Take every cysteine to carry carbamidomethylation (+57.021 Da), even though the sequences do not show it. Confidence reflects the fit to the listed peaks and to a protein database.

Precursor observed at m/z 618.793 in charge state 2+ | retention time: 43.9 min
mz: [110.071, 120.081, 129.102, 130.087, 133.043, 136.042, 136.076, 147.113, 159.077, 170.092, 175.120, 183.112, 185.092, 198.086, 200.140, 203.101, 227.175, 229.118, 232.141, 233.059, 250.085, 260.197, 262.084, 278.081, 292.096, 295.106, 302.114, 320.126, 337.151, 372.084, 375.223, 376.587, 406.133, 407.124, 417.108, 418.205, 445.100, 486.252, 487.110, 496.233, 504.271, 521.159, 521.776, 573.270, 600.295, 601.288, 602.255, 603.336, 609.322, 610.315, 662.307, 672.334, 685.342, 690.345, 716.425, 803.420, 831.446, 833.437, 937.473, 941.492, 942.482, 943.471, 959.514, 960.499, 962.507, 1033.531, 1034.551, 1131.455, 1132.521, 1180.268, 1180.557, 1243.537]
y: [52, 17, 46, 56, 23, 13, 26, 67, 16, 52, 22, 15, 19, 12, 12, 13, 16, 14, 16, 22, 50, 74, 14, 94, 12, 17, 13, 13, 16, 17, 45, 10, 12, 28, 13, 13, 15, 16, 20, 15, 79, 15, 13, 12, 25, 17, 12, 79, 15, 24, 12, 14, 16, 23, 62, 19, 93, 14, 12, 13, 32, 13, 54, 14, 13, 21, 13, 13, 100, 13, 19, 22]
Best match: NM(diox)QDLVEDLK
ID confidence: highly likely, 85%
Intensity explained: 49%
Bonds covered: 8 of 9
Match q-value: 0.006
Observed mass: 1235.571 Da
Matched peaks:
| m/z | ion |
|---|---|
| 129.102 | y1-H2O |
| 130.087 | y1-NH3 |
| 147.113 | y1 |
| 229.118 | internal DL |
| 250.085 | a2 |
| 260.197 | y2 |
| 278.081 | b2 |
| 292.096 | internal M(diox)Q |
| 375.223 | y3 |
| 406.133 | b3 |
| 407.124 | internal M(diox)QD |
| 486.252 | y4-H2O |
| 504.271 | y4 |
| 521.159 | b4 |
| 603.336 | y5 |
| 716.425 | y6 |
| 831.446 | y7 |
| 941.492 | y8-H2O |
| 942.482 | y8-NH3 |
| 959.514 | y8 |

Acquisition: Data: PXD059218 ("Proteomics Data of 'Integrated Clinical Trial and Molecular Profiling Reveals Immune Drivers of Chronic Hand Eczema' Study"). The material is from Homo sapiens. Conditions of this sample: material: skin. The digestion used trypsin. The measurements used Orbitrap Exploris 480 as the mass spectrometer and HCD for fragmentation.